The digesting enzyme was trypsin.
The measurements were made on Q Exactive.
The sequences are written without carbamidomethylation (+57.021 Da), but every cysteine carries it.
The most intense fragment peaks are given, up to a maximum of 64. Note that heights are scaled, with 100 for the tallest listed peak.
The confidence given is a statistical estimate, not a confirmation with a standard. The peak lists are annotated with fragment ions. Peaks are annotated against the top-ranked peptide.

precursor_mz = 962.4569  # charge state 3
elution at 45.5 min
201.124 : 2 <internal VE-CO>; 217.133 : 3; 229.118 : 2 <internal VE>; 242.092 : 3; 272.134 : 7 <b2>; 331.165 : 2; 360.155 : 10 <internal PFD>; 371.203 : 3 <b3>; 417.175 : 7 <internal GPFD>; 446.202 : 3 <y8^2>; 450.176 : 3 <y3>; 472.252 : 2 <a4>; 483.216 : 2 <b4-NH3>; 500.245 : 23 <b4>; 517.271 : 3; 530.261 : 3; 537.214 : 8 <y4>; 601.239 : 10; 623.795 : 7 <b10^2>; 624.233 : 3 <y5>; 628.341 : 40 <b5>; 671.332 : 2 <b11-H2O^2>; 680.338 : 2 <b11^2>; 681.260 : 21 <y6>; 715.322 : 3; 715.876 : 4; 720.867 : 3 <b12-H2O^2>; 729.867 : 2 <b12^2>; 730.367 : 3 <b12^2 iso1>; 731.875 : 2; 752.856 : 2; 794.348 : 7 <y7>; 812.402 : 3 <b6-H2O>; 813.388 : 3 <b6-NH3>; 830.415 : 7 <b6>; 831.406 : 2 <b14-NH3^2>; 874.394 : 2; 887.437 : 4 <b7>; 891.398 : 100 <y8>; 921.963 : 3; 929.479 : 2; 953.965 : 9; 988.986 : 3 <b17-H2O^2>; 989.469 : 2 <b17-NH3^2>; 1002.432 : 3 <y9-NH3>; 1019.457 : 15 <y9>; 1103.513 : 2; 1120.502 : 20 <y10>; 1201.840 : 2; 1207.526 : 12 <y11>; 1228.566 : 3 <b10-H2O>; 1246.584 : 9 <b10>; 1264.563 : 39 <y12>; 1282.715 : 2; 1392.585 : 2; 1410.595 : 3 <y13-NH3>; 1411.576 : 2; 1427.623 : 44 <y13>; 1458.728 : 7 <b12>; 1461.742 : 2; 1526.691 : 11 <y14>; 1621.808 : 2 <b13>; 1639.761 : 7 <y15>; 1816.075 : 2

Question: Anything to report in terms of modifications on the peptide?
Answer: Yes, it bears oxidation on W6.

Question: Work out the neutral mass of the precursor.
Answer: That works out to 2884.349 Da: (m/z − 1.00728) × 3.

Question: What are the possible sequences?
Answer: RDVEKW(+15.99)GPFDLVYGSTQPLGSSCDR
Confidence: 0.90